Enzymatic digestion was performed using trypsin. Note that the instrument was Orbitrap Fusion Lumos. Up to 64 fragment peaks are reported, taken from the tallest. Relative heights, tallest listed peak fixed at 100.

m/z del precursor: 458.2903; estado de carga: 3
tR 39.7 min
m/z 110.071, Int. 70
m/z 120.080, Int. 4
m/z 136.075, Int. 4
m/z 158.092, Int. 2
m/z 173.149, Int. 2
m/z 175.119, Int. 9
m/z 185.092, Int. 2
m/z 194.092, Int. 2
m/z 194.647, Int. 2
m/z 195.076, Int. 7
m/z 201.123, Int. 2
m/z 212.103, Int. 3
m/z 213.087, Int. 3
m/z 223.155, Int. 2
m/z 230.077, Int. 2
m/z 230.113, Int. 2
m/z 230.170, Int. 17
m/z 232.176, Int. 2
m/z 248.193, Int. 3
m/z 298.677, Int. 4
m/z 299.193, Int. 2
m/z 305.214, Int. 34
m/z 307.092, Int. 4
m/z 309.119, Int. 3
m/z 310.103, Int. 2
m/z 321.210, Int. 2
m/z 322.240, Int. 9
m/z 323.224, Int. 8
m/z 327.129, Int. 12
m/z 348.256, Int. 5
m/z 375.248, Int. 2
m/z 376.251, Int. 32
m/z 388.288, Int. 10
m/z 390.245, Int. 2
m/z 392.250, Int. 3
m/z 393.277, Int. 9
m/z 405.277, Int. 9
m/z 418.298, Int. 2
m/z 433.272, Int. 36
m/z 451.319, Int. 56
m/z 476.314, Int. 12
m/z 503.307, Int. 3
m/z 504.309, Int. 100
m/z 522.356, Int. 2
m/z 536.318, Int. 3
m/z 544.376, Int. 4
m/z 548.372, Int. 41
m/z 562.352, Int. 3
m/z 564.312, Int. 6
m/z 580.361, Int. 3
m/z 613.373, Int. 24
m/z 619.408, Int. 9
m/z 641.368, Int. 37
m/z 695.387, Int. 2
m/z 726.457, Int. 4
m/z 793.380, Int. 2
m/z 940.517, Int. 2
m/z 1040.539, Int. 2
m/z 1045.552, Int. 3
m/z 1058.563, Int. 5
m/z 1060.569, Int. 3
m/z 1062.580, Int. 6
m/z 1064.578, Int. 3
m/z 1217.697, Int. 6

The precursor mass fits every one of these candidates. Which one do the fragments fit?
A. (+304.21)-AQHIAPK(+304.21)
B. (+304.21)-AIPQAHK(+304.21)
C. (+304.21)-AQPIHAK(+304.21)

It is A, (+304.21)-AQHIAPK(+304.21). Matches among the b and y ions: 6 for A, 2 for B and 4 for C.

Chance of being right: 98%
Identified fragments: imm(H) 110.071, intact tag 305.214, a1 348.256, b1 376.251, y1 451.319, a2 476.314, b2 504.309, y2 548.372, a3 613.373, y3 619.408, b3 641.368